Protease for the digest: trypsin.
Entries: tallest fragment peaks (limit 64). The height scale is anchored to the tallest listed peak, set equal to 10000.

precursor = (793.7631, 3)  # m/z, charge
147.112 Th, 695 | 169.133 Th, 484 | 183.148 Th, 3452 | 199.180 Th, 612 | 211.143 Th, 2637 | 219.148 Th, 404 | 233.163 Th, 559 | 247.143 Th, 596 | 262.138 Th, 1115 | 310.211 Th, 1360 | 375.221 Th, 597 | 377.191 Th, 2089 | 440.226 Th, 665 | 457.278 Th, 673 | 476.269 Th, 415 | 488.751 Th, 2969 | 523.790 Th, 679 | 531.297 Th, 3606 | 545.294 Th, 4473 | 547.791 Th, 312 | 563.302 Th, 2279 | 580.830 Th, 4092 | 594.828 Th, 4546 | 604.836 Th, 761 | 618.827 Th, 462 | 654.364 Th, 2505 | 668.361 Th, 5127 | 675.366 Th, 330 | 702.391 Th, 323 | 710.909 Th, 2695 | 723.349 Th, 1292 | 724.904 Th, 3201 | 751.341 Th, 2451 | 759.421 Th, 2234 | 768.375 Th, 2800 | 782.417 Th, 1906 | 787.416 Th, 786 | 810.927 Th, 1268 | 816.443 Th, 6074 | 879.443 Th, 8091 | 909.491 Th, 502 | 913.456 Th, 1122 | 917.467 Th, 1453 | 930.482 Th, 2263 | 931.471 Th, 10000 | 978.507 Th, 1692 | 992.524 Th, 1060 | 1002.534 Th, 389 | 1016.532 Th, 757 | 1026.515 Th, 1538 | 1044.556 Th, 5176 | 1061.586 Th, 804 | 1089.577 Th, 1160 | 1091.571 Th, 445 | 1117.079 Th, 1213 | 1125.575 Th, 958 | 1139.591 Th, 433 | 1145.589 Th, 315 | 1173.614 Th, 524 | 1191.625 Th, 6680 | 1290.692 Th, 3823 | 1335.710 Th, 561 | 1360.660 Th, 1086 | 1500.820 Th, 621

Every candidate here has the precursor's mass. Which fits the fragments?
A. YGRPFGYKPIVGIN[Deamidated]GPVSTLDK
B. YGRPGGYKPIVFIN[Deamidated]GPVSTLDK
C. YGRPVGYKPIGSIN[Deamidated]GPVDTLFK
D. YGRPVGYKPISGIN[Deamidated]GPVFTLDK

Answer: B
How many b and y ions match? 16 for A, 26 for B, 5 for C and 6 for D.

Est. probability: 99%
Peak identities:
147.112	y1
183.148	internal PI-CO
211.143	internal PI
219.148	internal VF-CO
247.143	internal VF
262.138	y2
310.211	internal PIV
375.221	y3
377.191	b3
440.226	b8²⁺
457.278	internal PIVF
476.269	y4
488.751	b9²⁺
545.294	b10²⁺
563.302	y5
594.828	b11²⁺
668.361	b12²⁺
702.391	y13²⁺
724.904	b13²⁺
759.421	y7
782.417	b14²⁺
810.927	b15²⁺
816.443	y8
879.443	b8
913.456	y9-H2O
931.471	y9
1044.556	y10
1061.586	a10
1089.577	b10
1117.079	b21²⁺
1173.614	y11-H2O
1191.625	y11
1290.692	y12
1335.710	b12
1500.820	y14